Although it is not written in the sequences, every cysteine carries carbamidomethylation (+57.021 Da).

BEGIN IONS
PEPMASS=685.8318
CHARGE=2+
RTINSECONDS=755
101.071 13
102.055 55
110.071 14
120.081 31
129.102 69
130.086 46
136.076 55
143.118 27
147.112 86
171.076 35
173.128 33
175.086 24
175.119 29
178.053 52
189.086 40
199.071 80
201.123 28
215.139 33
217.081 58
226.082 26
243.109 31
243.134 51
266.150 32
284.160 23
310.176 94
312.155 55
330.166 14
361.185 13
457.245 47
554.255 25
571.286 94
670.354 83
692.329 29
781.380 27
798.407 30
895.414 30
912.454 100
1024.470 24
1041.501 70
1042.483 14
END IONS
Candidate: ESLENQVNFYK
Probability correct: 99%
Modifications: none | Chemical formula: C61H91N15O21 | Precursor error: -1.7 ppm | Matched intensity: 81% | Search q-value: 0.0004 | Taxon: Dictyostelium discoideum | Stretches of unproven order: E1-S2
Identified fragments:
101.071 → Imm-Q
102.055 → a1
120.081 → Imm-F
129.102 → y1-18
130.086 → y1-17
136.076 → Imm-Y
147.112 → y1
173.128 → SL-28 internal
189.086 → a2
199.071 → b2-18
201.123 → SL internal
215.139 → LE-28 internal
217.081 → b2
243.109 → NQ internal
243.134 → LE internal
310.176 → y2
312.155 → b3-18
330.166 → b3
361.185 → VNF internal
457.245 → y3
554.255 → y4-17
571.286 → y4
670.354 → y5
781.380 → y6-17
798.407 → y6
912.454 → y7
1024.470 → y8-17
1041.501 → y8

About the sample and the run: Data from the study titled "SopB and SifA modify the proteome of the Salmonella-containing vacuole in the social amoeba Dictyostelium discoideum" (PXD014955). Organisms in this study: Dictyostelium discoideum and Salmonella enterica subsp. enterica serovar Typhimurium str. 14028S. Sample conditions: fraction: gel slice 3. Protein cleavage by trypsin. Tandem mass spectra were obtained on Q Exactive by means of HCD fragmentation.